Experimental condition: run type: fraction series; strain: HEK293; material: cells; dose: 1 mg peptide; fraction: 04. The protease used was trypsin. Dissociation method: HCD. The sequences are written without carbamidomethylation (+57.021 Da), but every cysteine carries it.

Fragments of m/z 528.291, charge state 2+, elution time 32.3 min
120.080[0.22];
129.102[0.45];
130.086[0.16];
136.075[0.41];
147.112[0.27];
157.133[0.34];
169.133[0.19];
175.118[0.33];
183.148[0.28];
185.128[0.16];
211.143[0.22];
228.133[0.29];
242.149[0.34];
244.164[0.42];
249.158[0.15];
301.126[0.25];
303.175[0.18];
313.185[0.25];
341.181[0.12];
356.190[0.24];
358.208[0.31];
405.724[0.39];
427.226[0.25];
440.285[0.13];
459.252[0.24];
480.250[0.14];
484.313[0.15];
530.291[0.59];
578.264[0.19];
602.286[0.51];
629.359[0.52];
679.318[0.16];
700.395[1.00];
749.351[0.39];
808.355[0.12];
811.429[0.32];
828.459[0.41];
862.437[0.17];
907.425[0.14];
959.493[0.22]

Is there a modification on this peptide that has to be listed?
Yes, the peptide carries carbamylation on the N-terminus.

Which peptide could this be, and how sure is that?
[+43.0058]-AIQAVATNPK - confident

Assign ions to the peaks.
700.395 y7; 530.291 y5; 629.359 y6; 129.102 y1-H2O; 244.164 y2; 828.459 y8; 405.724 y8-H2O++; 242.149 int IQ; 811.429 y8-NH3; 358.208 y3; 228.133 b2; 147.112 y1; 313.185 int IQA; 427.226 b4; 356.190 b3; 459.252 y4; 130.086 y1-NH3; 341.181 y3-NH3

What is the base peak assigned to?
Identity of m/z 700.395: y7 - the last 7 residues (AVATNPK), charge 1+.

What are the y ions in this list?
y1, y2, y3, y4, y5, y6, y7 and y8.